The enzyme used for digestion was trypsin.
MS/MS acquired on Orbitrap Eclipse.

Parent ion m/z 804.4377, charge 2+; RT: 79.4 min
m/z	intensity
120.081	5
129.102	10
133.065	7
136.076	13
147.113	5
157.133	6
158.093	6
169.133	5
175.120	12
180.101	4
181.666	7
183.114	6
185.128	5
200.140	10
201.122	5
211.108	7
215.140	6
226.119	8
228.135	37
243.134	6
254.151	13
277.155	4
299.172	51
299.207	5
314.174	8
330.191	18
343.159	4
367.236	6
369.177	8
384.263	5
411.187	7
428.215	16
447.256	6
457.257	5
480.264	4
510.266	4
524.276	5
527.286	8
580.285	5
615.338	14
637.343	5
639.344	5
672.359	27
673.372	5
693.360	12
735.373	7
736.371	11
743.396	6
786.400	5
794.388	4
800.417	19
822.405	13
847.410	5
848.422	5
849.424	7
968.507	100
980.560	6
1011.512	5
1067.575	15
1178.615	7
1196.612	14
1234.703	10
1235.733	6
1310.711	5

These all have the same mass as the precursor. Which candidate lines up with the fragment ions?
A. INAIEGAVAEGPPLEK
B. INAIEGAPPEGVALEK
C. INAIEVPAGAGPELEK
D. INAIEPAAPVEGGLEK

Answer: C
Looking at matched b and y ions, we get 6 for A, 5 for B, 10 for C and 5 for D.

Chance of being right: 99%
Fragment assignments: 147.113 y1, 615.338 y5, 672.359 y6, 743.396 y7, 800.417 y8, 968.507 y10, 1067.575 y11, 1196.612 y12, 228.135 b2, 299.172 b3, 129.102 y1-H2O, 1178.615 y12-H2O, 211.108 b2-NH3, 524.276 b5-NH3, 200.140 a2, 157.133 internal AI-CO, 185.128 internal AI, 215.140 internal IE-CO, 226.119 internal PAG, 243.134 internal IE, 314.174 internal AIE, 428.215 internal NAIE